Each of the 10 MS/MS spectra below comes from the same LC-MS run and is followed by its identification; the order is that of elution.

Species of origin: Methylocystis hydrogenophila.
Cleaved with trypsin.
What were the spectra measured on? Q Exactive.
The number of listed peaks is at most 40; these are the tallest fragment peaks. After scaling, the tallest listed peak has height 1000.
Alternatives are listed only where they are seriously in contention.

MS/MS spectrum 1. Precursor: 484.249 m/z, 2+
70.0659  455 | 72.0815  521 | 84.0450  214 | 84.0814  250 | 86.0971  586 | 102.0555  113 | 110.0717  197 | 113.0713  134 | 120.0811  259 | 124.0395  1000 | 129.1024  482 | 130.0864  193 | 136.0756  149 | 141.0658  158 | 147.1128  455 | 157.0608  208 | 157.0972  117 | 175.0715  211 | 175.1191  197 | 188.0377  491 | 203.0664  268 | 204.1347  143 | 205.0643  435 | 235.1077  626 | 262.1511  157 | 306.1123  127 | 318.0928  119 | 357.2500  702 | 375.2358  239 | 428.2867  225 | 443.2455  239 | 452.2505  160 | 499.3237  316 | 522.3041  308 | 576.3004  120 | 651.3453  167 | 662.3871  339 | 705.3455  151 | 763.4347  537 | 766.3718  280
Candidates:
* GM[Oxidation]TYAAPLK - secure
Monoisotopic mass: 966.4845 Da
Precursor neutral mass: 966.483 Da
Assigned peaks: Imm-P 70.0659 | Imm-K-NH3 84.0814 | Imm-L/I 86.0971 | y(1)-H2O 129.1024 | y(1)-NH3 130.0864 | Imm-Y 136.0756 | b(2)-CH4SO 141.0658 | y(1) 147.1128 | b(2) 205.0643 | b(3) 306.1123 | y(3) 357.2500 | y(4) 428.2867 | p-CH4SO++ 452.2505 | y(5) 499.3237 | y(6) 662.3871 | y(7) 763.4347

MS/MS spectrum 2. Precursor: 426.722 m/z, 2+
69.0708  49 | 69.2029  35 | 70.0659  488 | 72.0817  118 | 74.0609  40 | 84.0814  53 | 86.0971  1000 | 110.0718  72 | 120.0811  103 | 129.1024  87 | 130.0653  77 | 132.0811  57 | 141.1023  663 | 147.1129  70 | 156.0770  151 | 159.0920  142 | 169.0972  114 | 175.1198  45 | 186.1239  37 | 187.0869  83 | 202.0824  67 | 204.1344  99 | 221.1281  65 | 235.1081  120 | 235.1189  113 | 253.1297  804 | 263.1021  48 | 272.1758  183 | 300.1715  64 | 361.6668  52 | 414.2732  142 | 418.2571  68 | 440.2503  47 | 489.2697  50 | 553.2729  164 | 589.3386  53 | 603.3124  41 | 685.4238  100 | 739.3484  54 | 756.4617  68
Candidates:
* IWSNVPH - probable
Monoisotopic mass: 851.4290 Da
Precursor neutral mass: 851.429 Da
Assigned peaks: Imm-P 70.0659 | Imm-V 72.0817 | Imm-L/I 86.0971 | Imm-H 110.0718 | y(1) 156.0770 | Imm-W 159.0920 | int SN 202.0824 | y(2)-H2O 235.1189 | y(2) 253.1297 | a(2) 272.1758 | b(2) 300.1715 | y(6)-NH3++ 361.6668 | y(5) 553.2729 | y(6) 739.3484

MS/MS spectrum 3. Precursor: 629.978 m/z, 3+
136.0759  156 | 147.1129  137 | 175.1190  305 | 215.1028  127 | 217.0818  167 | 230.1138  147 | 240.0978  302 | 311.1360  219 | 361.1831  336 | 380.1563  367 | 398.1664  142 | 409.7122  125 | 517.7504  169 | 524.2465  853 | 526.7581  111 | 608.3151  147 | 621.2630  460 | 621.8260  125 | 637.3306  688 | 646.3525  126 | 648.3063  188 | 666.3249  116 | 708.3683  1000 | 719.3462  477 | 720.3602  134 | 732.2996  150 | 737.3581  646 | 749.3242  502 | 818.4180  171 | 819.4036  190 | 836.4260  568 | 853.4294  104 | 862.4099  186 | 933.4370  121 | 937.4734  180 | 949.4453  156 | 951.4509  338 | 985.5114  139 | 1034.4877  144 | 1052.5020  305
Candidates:
* EPRPDAAVDTQAIYGER - secure
Monoisotopic mass: 1886.9123 Da
Precursor neutral mass: 1886.912 Da
Assigned peaks: Imm-Y 136.0759 | y(1) 175.1190 | int VD 215.1028 | int DT 217.0818 | int TQ 230.1138 | y(3) 361.1831 | b(8)-H2O++ 409.7122 | b(10)-H2O++ 517.7504 | y(4) 524.2465 | b(10)++ 526.7581 | int PRPDAA 608.3151 | y(5) 637.3306 | b(6)-H2O 648.3063 | b(6) 666.3249 | y(6) 708.3683 | b(7)-H2O 719.3462 | b(7) 737.3581 | b(8)-H2O 818.4180 | b(8)-NH3 819.4036 | b(8) 836.4260 | b(9)-H2O 933.4370 | y(8) 937.4734 | b(9) 951.4509 | b(10)-H2O 1034.4877 | b(10) 1052.5020

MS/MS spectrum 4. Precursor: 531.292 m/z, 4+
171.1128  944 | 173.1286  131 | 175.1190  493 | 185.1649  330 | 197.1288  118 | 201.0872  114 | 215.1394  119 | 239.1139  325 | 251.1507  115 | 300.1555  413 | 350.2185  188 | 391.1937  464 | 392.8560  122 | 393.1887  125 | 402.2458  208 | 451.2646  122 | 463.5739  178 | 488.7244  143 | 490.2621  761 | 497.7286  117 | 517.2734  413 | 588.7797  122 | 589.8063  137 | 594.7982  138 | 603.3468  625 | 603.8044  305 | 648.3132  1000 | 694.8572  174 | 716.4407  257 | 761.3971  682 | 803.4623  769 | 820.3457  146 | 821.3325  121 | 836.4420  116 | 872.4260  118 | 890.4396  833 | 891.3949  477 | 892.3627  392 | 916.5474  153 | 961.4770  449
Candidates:
* VLHTPGHTPEHISLLVTDR - secure
Monoisotopic mass: 2121.1331 Da
Precursor neutral mass: 2121.139 Da
Assigned peaks: y(1) 175.1190 | a(2) 185.1649 | b(3) 350.2185 | y(3) 391.1937 | int HTPG 393.1887 | b(4) 451.2646 | y(4) 490.2621 | b(11)-H2O++ 594.7982 | y(5) 603.3468 | b(11)++ 603.8044 | b(13)-H2O++ 694.8572 | y(7) 803.4623 | y(15)++ 836.4420 | y(8) 916.5474

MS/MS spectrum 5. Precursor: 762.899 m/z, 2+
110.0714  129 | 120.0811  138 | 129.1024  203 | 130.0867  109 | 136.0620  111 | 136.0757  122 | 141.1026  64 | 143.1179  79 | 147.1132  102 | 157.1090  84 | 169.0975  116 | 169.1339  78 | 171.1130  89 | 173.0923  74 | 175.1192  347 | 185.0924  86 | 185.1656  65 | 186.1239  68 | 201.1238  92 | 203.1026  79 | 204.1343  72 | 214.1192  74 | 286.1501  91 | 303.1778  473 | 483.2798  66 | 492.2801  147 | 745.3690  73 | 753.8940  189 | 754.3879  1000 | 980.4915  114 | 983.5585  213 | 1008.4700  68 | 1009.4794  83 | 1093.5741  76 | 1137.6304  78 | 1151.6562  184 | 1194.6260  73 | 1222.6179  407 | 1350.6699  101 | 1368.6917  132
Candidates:
* RSYGGLFAQIEQR - probable
Monoisotopic mass: 1523.7845 Da
Precursor neutral mass: 1523.783 Da
Assigned peaks: Imm-F 120.0811 | Imm-Y 136.0757 | int GL-CO 143.1179 | y(1)-H2O 157.1090 | int GL 171.1130 | y(1) 175.1192 | y(2)-NH3 286.1501 | y(2) 303.1778 | p-H2O++ 753.8940 | p-NH3++ 754.3879 | b(9) 980.4915 | b(10) 1093.5741 | a(11) 1194.6260 | b(11) 1222.6179 | b(12) 1350.6699 | y(12) 1368.6917

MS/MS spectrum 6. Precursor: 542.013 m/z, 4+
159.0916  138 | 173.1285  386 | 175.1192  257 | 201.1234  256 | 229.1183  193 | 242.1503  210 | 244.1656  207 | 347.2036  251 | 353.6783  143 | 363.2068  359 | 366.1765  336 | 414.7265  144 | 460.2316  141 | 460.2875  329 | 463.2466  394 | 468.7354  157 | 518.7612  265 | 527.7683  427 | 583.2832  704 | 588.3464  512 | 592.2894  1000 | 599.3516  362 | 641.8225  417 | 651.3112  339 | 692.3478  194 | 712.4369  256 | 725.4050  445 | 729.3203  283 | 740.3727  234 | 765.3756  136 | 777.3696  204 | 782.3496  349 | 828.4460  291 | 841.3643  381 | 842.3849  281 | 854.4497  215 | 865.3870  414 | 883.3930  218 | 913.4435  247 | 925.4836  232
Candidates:
* IDHIDGMTVEEAEHQLATR - secure
Monoisotopic mass: 2164.0219 Da
Precursor neutral mass: 2164.023 Da
Assigned peaks: y(1) 175.1192 | a(2) 201.1234 | b(2) 229.1183 | int QL 242.1503 | y(3) 347.2036 | y(6)++ 363.2068 | b(3) 366.1765 | y(4) 460.2875 | y(8)++ 463.2466 | y(9)-H2O++ 518.7612 | y(9)++ 527.7683 | y(10)-H2O++ 583.2832 | y(5) 588.3464 | y(10)++ 592.2894 | y(11)++ 641.8225 | b(6) 651.3112 | y(12)++ 692.3478 | y(6) 725.4050 | y(14)-H2O++ 777.3696 | b(7) 782.3496 | y(7) 854.4497 | b(8)-H2O 865.3870 | b(8) 883.3930 | y(8) 925.4836

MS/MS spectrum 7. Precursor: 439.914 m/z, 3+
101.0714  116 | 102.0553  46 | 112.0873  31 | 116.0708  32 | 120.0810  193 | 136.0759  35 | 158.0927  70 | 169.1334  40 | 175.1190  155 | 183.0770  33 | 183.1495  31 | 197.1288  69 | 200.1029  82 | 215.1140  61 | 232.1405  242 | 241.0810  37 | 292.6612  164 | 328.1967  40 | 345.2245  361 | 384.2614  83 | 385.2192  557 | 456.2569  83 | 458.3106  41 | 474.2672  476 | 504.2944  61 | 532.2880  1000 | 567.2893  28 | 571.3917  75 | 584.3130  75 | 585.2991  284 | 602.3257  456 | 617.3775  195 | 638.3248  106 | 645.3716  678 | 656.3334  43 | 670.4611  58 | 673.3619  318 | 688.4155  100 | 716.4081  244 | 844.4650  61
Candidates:
* RLDFLAQELGR - secure
Monoisotopic mass: 1316.7201 Da
Precursor neutral mass: 1316.720 Da
Assigned peaks: Imm-Q 101.0714 | Imm-E 102.0553 | Imm-R-NH3 112.0873 | Imm-F 120.0810 | y(1)-NH3 158.0927 | y(1) 175.1190 | int AQ 200.1029 | y(2)-NH3 215.1140 | y(2) 232.1405 | y(5)-H2O++ 292.6612 | y(3)-NH3 328.1967 | y(3) 345.2245 | b(3) 385.2192 | y(4)-H2O 456.2569 | y(4) 474.2672 | a(4) 504.2944 | b(4) 532.2880 | y(5)-H2O 584.3130 | y(5)-NH3 585.2991 | y(5) 602.3257 | a(5) 617.3775 | b(5) 645.3716 | y(6)-NH3 656.3334 | y(6) 673.3619 | a(6) 688.4155 | b(6) 716.4081 | b(7) 844.4650

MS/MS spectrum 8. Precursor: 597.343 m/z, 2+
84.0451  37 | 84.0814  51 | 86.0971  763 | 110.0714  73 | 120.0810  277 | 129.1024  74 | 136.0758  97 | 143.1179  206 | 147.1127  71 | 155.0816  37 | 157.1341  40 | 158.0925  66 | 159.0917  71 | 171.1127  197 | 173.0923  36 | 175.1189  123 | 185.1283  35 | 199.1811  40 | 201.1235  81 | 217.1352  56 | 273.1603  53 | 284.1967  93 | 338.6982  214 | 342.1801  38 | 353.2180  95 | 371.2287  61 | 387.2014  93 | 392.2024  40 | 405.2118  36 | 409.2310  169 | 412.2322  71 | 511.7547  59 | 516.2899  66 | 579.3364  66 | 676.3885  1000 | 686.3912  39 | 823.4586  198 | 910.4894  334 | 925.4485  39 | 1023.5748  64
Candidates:
* GLLSFPGLPHR - secure
Monoisotopic mass: 1192.6717 Da
Precursor neutral mass: 1192.671 Da
Assigned peaks: Imm-L/I 86.0971 | Imm-H 110.0714 | Imm-F 120.0810 | a(2) 143.1179 | int PG 155.0816 | y(1)-NH3 158.0925 | b(2) 171.1127 | y(1) 175.1189 | int LS 201.1235 | b(3) 284.1967 | y(6)++ 338.6982 | b(4)-H2O 353.2180 | b(4) 371.2287 | y(3)-NH3 392.2024 | y(3) 409.2310 | y(7)++ 412.2322 | y(5) 579.3364 | y(6) 676.3885 | y(7) 823.4586 | y(8) 910.4894 | y(9) 1023.5748

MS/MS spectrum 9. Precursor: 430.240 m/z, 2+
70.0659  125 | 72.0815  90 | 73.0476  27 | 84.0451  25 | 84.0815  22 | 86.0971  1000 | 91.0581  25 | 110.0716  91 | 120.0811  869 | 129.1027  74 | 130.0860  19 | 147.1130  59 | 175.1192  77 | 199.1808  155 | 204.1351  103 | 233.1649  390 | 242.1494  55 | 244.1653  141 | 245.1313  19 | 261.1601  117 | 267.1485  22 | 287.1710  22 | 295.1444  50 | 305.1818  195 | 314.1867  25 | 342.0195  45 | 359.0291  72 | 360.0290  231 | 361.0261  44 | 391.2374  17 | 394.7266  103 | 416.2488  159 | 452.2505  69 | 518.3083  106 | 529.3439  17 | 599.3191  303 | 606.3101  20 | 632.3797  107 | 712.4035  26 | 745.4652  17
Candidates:
* FLFFTGK - secure
Monoisotopic mass: 858.4640 Da
Precursor neutral mass: 858.465 Da
Assigned peaks: Imm-K-NH3 84.0815 | Imm-L/I 86.0971 | Imm-F 120.0811 | y(1)-H2O 129.1027 | y(1)-NH3 130.0860 | y(1) 147.1130 | y(2) 204.1351 | a(2) 233.1649 | b(2) 261.1601 | int FF-CO 267.1485 | y(3)-H2O 287.1710 | int FF 295.1444 | y(3) 305.1818 | y(4) 452.2505 | y(5) 599.3191 | y(6) 712.4035

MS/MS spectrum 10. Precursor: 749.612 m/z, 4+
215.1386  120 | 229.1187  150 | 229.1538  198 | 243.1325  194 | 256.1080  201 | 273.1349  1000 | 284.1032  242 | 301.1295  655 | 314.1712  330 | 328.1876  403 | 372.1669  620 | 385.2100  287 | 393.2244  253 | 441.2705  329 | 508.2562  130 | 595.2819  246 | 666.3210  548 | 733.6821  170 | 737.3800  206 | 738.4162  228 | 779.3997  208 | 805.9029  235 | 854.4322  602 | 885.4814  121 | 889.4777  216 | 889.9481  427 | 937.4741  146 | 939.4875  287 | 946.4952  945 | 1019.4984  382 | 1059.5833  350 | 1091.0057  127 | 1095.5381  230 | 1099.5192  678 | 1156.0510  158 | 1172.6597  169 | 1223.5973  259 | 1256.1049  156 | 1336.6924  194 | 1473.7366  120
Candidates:
* NWAIEAIC[Carbamidomethyl]C[Carbamidomethyl]VAPHHIQGTGTIASDFAR - secure
Monoisotopic mass: 2994.4229 Da
Precursor neutral mass: 2994.419 Da
Assigned peaks: int TI 215.1386 | int IE 243.1325 | a(2) 273.1349 | b(2)-NH3 284.1032 | b(2) 301.1295 | int AIE 314.1712 | b(3) 372.1669 | int AIEA 385.2100 | y(3) 393.2244 | y(4) 508.2562 | y(5) 595.2819 | y(6) 666.3210 | y(14)++ 737.3800 | y(7) 779.3997 | y(15)++ 805.9029 | y(16)++ 854.4322 | y(17)++ 889.9481 | y(9) 937.4741 | y(18)++ 939.4875 | y(19)++ 1019.4984 | y(20)-NH3++ 1091.0057 | y(11) 1095.5381 | y(20)++ 1099.5192 | y(21)++ 1156.0510 | y(12) 1223.5973 | y(23)++ 1256.1049 | y(13) 1336.6924 | y(14) 1473.7366